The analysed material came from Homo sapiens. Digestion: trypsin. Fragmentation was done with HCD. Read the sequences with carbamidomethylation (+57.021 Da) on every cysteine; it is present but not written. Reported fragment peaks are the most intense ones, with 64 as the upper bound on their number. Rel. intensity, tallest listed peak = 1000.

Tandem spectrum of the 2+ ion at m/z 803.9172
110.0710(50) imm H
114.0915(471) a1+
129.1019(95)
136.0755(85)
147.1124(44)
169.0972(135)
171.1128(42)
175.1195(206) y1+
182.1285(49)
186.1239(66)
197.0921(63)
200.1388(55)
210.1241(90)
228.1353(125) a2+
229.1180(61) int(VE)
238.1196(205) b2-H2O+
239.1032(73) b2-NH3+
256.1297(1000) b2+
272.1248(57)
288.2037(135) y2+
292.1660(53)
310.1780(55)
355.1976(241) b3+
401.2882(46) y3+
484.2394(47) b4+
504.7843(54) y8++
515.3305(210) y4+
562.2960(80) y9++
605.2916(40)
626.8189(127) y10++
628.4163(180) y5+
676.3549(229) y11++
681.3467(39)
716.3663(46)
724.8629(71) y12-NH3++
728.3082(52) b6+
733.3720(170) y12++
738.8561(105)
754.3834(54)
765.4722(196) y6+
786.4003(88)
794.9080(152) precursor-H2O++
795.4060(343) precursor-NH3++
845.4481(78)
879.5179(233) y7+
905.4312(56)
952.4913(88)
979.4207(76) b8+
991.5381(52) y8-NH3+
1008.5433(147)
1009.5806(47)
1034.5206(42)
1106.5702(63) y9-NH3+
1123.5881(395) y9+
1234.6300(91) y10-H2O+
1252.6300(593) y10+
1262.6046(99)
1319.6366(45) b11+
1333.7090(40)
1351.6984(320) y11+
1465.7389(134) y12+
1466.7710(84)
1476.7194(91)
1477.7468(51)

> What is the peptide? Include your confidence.
[Acetyl]-VNVEDENHINIIR
How sure: 99%

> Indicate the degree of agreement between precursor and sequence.
Theoretical m/z 803.9128; mass error +5.5 ppm.

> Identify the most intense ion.
The ion observed at m/z 256.1297 is b2+. It represents the first 2 residues (VN), charge 1+.